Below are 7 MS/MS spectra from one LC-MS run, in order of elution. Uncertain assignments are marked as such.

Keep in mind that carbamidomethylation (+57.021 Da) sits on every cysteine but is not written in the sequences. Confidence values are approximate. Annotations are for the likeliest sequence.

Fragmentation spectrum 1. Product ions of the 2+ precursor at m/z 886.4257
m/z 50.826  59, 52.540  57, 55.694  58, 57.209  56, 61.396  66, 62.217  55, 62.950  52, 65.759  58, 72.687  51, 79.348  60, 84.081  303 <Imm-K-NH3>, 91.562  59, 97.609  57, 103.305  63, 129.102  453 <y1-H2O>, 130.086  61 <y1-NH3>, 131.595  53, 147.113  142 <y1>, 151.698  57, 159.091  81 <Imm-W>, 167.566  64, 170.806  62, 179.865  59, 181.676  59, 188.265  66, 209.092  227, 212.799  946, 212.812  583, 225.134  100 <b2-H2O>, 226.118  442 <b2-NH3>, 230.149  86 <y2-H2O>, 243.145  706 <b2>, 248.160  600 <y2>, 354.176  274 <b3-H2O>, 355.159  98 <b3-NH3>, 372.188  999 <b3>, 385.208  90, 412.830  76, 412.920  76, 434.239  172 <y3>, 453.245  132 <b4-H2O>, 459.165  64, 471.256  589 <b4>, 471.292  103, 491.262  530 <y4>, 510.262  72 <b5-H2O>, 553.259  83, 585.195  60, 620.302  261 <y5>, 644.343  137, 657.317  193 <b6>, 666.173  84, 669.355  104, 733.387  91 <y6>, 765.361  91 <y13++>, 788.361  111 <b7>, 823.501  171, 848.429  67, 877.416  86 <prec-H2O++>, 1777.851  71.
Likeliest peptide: NKEVGEMHNIEGWTK - 99%
Molecular formula: C76H118N22O25S | Precursor mass error: +0.5 ppm | Intensity explained: 62% | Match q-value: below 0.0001 | Source protein: Alpha-amylase (CNAG_03146, J9VPG5) | Residues: 194-208 | Organism: Cryptococcus neoformans | Order not shown by the fragments: N1-K2, G5-E6, H8-N9

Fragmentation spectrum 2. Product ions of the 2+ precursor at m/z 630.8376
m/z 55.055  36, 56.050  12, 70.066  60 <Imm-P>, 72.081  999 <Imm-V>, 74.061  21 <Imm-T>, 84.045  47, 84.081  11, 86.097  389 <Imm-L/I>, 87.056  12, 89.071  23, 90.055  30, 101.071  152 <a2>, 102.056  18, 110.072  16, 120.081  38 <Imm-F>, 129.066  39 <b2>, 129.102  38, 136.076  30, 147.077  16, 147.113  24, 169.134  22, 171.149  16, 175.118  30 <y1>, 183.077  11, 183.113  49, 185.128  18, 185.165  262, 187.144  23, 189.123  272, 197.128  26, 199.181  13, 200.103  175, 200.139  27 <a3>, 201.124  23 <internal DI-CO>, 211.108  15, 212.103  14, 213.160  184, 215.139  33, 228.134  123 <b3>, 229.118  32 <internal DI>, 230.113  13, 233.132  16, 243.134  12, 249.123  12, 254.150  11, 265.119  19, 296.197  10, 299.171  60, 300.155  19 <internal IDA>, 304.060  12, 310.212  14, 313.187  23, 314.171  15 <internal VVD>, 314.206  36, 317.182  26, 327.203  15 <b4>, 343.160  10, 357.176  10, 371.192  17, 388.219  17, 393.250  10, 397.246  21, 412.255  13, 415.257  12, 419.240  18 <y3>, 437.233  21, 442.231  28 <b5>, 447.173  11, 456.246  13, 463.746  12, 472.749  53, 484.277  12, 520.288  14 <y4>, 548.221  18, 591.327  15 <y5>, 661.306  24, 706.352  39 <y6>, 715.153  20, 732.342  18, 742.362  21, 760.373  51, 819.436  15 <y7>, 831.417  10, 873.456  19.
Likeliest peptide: GAVVDIDATPFR - 90%
Molecular formula: C56H89N15O18 | Precursor mass error: +7.6 ppm | Intensity explained: 50% | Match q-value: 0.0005 | Source protein: 40S ribosomal protein S8 (CNAG_03198, J9VXL7) | Residues: 100-111 | Organism: Cryptococcus neoformans | Order not shown by the fragments: G1-A2, P10-F11

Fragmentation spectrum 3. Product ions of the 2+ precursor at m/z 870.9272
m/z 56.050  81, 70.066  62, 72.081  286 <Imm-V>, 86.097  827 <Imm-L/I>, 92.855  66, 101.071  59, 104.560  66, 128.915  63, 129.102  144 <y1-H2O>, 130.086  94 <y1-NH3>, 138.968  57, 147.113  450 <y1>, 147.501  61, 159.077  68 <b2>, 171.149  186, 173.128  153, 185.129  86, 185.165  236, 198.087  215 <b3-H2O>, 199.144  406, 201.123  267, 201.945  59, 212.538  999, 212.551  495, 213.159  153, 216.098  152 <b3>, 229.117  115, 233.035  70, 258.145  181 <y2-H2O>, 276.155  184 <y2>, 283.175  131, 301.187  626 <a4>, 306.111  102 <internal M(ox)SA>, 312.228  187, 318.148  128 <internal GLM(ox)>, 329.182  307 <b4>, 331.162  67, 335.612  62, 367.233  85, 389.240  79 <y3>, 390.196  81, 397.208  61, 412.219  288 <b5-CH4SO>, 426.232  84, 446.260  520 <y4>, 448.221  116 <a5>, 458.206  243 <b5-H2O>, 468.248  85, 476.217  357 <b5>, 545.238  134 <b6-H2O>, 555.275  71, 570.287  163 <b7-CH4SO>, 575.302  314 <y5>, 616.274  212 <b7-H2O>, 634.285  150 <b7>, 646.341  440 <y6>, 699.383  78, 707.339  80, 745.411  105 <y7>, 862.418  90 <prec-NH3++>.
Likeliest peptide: GTGLM(ox)SATNFVAEGLEK - 99%
Molecular formula: C74H121N19O27S | Precursor mass error: -0.1 ppm | Intensity explained: 59% | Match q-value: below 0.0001 | Source protein: Fatty acid synthase subunit alpha, fungi type (CNAG_02100, J9VSX5) | Residues: 444-460 | Organism: Cryptococcus neoformans | Order not shown by the fragments: G1-T2, S6-A7, T8-F10

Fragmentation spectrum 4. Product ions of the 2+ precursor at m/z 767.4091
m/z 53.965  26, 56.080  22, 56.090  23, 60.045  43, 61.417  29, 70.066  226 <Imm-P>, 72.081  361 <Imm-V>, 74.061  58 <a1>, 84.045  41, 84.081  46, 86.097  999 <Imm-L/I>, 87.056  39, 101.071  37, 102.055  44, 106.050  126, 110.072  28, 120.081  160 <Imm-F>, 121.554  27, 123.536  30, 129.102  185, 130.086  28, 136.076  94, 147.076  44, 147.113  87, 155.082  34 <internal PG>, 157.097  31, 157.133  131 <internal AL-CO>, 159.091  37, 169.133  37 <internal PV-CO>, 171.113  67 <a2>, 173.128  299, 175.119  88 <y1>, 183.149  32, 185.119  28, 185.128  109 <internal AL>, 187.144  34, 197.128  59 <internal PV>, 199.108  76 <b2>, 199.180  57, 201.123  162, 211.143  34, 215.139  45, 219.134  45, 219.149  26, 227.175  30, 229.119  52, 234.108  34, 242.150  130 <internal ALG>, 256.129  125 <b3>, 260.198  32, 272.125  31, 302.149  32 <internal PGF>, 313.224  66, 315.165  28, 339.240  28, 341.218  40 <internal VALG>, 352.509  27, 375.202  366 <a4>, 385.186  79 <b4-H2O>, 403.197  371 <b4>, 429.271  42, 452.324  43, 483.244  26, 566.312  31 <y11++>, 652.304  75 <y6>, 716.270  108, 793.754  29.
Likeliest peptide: TPGFPVVALGGTFDR - 80%

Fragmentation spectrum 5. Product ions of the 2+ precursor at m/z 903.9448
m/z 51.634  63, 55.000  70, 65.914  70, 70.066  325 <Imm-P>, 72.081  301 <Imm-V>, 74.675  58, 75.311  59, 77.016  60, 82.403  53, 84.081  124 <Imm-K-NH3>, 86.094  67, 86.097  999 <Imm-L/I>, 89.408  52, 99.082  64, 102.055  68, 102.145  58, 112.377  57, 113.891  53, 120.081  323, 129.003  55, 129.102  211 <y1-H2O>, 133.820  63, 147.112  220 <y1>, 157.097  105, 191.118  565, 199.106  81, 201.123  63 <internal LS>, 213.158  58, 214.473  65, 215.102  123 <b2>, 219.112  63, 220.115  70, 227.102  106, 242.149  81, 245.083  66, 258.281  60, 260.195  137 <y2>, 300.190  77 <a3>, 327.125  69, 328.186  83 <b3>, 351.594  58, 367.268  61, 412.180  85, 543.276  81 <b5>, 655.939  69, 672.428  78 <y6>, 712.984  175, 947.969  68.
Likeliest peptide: VDLSQCGPM(ox)MLDALIK - 50% or VDLSQCGPMM(ox)LDALIK - 40%
Source protein: Succinate dehydrogenase [ubiquinone] iron-sulfur subunit, mitochondrial (CNAG_03226, J9VST7) | Residues: 71-86 | Organism: Cryptococcus neoformans

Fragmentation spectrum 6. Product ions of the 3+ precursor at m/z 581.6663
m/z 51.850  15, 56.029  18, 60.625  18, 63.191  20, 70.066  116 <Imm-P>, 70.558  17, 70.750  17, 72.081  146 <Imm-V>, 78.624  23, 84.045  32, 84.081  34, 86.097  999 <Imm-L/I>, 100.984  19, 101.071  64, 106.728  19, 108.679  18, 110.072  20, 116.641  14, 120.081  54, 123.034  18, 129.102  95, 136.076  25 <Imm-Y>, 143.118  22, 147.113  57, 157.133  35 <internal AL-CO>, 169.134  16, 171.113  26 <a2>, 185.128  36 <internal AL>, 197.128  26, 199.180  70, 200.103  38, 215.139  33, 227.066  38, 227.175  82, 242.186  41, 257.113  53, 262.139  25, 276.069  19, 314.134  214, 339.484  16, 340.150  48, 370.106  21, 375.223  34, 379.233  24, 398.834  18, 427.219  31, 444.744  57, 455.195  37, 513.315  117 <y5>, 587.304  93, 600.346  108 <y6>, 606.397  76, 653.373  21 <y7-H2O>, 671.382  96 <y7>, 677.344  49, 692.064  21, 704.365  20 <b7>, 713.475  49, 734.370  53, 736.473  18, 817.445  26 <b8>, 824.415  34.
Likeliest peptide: TPAVTYALAALASPLAGR - 80% or LKVPPAIAQFSNTLDK isolated at M+1 - 5%

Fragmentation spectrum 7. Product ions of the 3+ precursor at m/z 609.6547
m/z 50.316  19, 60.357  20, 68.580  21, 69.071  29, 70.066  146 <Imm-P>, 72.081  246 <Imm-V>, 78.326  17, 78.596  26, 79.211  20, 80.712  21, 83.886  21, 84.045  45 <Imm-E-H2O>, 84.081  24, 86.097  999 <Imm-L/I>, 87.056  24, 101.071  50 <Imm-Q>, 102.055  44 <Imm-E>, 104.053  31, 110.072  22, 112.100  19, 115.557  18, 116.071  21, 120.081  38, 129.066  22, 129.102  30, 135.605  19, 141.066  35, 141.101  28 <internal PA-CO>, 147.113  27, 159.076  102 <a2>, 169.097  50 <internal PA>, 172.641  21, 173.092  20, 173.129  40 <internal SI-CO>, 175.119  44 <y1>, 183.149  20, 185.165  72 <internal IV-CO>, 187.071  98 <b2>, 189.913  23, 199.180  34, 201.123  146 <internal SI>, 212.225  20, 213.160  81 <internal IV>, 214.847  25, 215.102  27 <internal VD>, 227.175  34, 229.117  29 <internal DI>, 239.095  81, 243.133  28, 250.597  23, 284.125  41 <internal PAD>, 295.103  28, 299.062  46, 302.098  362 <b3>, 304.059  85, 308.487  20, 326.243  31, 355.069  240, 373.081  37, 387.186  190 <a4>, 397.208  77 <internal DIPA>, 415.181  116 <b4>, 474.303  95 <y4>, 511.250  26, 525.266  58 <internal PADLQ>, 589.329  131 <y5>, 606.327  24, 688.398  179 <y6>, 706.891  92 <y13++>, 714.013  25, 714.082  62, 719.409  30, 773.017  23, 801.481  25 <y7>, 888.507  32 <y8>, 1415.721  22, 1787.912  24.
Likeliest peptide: GEDIPADLQSIVDSVLR - 99%
Molecular formula: C78H131N21O29 | Precursor mass error: +0.1 ppm | Intensity explained: 70% | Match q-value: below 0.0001 | Source protein: 26S proteasome regulatory subunit RPN2 (CNAG_06175, J9VVD8) | Residues: 124-140 | Organism: Cryptococcus neoformans | Order not shown by the fragments: G1-E2, P5-Q9, S14-L16

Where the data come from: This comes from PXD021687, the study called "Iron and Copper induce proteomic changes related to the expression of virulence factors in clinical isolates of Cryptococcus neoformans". Sample origin: Cryptococcus neoformans VNI. Sample details: strain: clinical isolate 2807 (VNI); material: cytoplasmic protein extract of yeast cells; medium: minimal medium. Protein cleavage by trypsin. Analysis was carried out on Q Exactive HF.